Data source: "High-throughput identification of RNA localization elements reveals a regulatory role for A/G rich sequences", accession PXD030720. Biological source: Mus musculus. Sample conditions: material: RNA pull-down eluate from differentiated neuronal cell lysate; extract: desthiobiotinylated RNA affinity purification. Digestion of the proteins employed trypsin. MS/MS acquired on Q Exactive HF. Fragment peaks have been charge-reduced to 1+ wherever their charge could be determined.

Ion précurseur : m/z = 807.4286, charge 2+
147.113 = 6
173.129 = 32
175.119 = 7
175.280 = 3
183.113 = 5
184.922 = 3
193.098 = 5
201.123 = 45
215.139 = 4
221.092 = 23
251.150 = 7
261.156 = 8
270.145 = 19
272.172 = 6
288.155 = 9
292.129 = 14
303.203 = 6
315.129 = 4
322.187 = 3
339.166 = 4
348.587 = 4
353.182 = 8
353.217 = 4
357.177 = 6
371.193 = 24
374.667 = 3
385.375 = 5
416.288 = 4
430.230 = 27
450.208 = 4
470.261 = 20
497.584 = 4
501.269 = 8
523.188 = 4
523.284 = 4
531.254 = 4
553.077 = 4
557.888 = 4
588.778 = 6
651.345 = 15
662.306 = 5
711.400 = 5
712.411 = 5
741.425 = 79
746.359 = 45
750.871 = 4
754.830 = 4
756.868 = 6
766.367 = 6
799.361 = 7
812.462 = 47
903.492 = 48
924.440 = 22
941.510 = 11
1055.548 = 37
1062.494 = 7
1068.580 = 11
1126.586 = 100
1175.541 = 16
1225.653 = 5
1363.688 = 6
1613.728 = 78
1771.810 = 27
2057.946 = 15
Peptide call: SLSTVANEAPNNLGVK, high
Elemental formula: C68H116N20O25
Mass error: +0.4 ppm
Explained intensity: 47%
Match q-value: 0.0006
Source protein: Calmodulin-regulated spectrin-associated protein 3 (Camsap3, Q80VC9)
Location: 1054-1069
Precursor neutral mass: 1612.843 Da
Order not fixed by the main ion series: S1-L2, P10-N12, G14-V15
Fragment ions: 1126.59 -> y11, 741.43 -> y7, 812.46 -> y8, 201.12 -> b2, 1055.55 -> y10, 173.13 -> a2, 371.19 -> b4-H2O, 470.26 -> b5-H2O, 270.15 -> b3-H2O, 941.51 -> y9, 288.16 -> b3, 303.20 -> y3, 147.11 -> y1, 1225.65 -> y12, 183.11 -> b2-H2O, 416.29 -> y4, 315.13 -> internal ANE